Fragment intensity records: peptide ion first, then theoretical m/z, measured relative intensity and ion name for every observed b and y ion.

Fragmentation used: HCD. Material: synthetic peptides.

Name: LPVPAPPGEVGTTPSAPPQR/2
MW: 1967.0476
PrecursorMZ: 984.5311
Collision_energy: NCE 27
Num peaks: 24
175.119 1 y1
211.144 11 b2
310.213 8 b3
407.265 3 b4
478.302 14 b5
497.283 8 y4
575.355 2 b6
697.357 1 y14 2+
745.884 100 y15 2+
752.405 6 y7
781.402 2 y16 2+
829.928 42 y17 2+
858.472 2 b9
879.463 6 y18 2+
927.989 3 y19 2+
957.540 2 b10
1011.522 4 y10
1110.590 4 y11
1239.633 1 y12
1296.654 1 y13
1393.707 5 y14
1490.760 16 y15
1561.797 2 y16
1658.850 9 y17

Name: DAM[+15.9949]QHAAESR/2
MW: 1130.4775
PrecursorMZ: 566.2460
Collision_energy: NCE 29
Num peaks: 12
187.071 10 b2
262.151 100 y2
334.107 13 b3
335.667 28 y6 2+
391.194 28 y3
462.231 50 y4
473.214 40 y8 2+
508.733 44 y9 2+
533.268 82 y5
670.327 91 y6
798.385 48 y7
870.341 13 b8

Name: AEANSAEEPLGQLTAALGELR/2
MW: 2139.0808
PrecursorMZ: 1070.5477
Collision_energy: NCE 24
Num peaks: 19
288.203 8 y2
386.167 6 b4
474.267 16 y4
544.236 8 b6
587.351 12 y5
658.388 10 y6
673.279 12 b7
729.425 8 y7
802.321 21 b8
830.473 15 y8
943.557 14 y9
970.508 6 y19 2+
1012.458 7 b10
1128.637 24 y11
1310.622 8 b13
1338.774 100 y13
1467.817 23 y14
1596.859 30 y15
1667.896 9 y16

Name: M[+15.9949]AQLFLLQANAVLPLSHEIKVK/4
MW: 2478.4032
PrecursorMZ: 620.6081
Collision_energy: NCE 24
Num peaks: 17
147.113 14 y1
347.138 14 b3
460.222 7 b4
525.819 42 y9 2+
549.658 11 y15 3+
582.361 46 y10 2+
587.352 10 y16 3+
607.291 39 b5
631.895 62 y11 2+
667.414 40 y12 2+
720.375 94 b6
724.435 84 y13 2+
759.954 100 y14 2+
823.983 51 y15 2+
833.459 31 b7
880.525 9 y16 2+
1050.631 22 y9

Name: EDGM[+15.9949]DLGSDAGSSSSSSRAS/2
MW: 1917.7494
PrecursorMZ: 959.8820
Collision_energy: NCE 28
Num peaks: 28
245.077 1 b2
302.098 6 b3
333.188 5 y3
420.220 10 y4
449.134 6 b4
507.252 12 y5
564.161 7 b5
594.284 16 y6
621.763 1 y14 2+
677.245 9 b6
681.316 17 y7
734.266 3 b7
768.348 20 y8
809.336 2 y17 2+
821.298 2 b8
837.847 2 y18 2+
855.380 20 y9
871.842 1 b18 2+
912.402 47 y10
936.325 2 b9
983.439 38 y11
1007.362 1 b10
1064.384 2 b11
1098.466 26 y12
1185.498 29 y13
1242.519 100 y14
1355.603 19 y15
1470.630 15 y16

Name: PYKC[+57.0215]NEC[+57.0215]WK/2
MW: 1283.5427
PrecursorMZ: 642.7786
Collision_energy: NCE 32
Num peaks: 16
147.113 31 y1
261.123 40 b2
333.192 26 y2
389.218 10 b3
493.223 22 y3
512.721 48 y7 2+
549.249 12 b4
594.252 38 y8 2+
622.265 5 y4
736.308 23 y5
792.334 10 b6
896.339 100 y6
952.365 10 b7
1024.434 89 y7
1138.444 7 b8
1187.497 35 y8